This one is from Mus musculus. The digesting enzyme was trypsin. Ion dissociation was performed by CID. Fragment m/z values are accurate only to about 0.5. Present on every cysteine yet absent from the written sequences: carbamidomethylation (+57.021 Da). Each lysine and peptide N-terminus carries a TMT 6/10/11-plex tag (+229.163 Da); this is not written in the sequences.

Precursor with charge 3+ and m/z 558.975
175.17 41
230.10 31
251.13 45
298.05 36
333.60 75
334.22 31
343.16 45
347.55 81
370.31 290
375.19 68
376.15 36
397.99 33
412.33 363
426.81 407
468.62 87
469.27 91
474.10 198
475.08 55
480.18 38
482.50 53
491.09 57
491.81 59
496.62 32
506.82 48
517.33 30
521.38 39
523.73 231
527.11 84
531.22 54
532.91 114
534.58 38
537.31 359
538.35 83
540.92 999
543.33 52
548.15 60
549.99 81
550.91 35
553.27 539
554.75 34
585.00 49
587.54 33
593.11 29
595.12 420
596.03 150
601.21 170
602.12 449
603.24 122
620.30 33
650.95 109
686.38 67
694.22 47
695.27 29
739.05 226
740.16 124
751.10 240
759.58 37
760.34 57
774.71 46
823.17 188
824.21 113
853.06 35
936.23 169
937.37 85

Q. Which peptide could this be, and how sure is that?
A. LHDVELHQVAER (near certain, 99%)

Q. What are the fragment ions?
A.
m/z 474.10: y4+
m/z 602.12: y5+
m/z 739.05: y6+
m/z 370.31: y6++
m/z 426.81: y7++
m/z 491.09: y8++
m/z 540.92: y9++
m/z 343.16: b1+
m/z 480.18: b2+
m/z 595.12: b3+
m/z 694.22: b4+
m/z 347.55: b4++
m/z 823.17: b5+
m/z 412.33: b5++
m/z 936.23: b6+
m/z 468.62: b6++
m/z 537.31: b7++
m/z 601.21: b8++
m/z 650.95: b9++
m/z 686.38: b10++
m/z 751.10: b11++
m/z 475.08: y4+ M+1
m/z 596.03: b3+ M+1
m/z 603.24: y5+ M+1
m/z 740.16: y6+ M+1
m/z 824.21: b5+ M+1
m/z 937.37: b6+ M+1